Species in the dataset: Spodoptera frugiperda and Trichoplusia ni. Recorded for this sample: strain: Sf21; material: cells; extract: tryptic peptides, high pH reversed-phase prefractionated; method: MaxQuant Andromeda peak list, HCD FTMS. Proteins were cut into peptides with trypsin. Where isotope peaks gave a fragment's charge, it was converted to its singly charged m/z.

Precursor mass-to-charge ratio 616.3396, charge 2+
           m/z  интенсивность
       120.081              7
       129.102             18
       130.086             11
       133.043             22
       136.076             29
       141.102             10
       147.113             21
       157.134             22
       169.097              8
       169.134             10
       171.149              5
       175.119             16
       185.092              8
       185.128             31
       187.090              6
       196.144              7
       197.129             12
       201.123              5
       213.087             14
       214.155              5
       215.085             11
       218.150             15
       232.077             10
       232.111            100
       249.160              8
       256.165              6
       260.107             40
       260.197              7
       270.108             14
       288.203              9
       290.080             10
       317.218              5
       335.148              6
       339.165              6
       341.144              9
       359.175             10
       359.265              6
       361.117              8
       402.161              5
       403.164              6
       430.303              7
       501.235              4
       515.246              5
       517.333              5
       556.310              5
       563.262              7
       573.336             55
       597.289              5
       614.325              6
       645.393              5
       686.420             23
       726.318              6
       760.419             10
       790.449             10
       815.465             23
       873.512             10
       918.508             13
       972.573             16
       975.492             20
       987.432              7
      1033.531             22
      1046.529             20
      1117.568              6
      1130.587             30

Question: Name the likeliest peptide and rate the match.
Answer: C(cam)VVLDNTAVLK, 99%

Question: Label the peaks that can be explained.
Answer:
mz,ion
147.113,y1
260.197,y2
359.265,y3
430.303,y4
645.393,y6
760.419,y7
873.512,y8
972.573,y9
260.107,b2
359.175,b3
129.102,y1-H2O
130.086,y1-NH3
133.043,a1
232.111,a2
402.161,internal-DNTA

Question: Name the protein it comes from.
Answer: leucine--tRNA ligase (SFRICE_013336, A0A2H1W166, Spodoptera frugiperda), residues 1144 to 1154 (shared; other genes: 1).

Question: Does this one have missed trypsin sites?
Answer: None.

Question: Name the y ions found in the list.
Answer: y1, y2, y3, y4, y6, y7, y8 and y9.